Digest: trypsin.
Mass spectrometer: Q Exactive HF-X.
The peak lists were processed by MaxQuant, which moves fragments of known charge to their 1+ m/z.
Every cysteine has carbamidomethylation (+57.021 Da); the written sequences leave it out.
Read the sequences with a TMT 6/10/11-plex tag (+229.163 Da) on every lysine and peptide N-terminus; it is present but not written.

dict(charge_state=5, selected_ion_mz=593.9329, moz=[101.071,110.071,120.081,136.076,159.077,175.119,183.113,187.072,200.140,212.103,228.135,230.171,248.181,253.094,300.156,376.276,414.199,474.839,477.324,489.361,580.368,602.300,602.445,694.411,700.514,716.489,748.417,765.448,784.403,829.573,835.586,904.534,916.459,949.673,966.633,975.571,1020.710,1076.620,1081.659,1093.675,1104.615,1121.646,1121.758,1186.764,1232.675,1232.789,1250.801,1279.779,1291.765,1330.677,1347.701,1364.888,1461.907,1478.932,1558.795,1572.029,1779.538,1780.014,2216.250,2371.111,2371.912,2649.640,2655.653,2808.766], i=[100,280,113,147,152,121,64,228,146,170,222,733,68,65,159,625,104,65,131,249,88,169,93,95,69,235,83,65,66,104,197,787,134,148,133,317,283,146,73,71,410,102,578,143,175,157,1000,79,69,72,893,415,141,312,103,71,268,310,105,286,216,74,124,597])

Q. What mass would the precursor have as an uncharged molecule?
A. Computed: 2964.628 Da. Method: (m/z − 1.00728) × 5.

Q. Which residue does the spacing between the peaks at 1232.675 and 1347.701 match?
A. They sit 115.026 apart, and that matches aspartate (D) (residue mass 115.027).

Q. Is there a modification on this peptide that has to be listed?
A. No, nothing to report.

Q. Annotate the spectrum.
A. 376.276: y1 +K | 489.361: y2 +L | 602.445: y3 +L | 716.489: y4 +N | 829.573: y5 +L | 966.633: y6 +H | 1081.659: y7 +D | 904.534: b4 | 975.571: b5 +A | 1104.615: b6 +E | 1232.675: b7 +Q | 1347.701: b8 +D | 1558.795: b10 +PN | 1291.765: y9-NH3 | 1330.677: b8-NH3 | 1076.620: a6 | 101.071: Q immonium | 110.071: H immonium | 230.171: tag ion

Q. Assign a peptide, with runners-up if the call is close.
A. AKMDAEQDPNVQVDHLNLLK
Estimated confidence: 0.99
Runners-up: nothing close

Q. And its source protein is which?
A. Nucleobindin-1 (NUCB1, Q02818), residues 117 to 136.

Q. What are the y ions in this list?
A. y1, y2, y3, y4, y5, y6 and y7.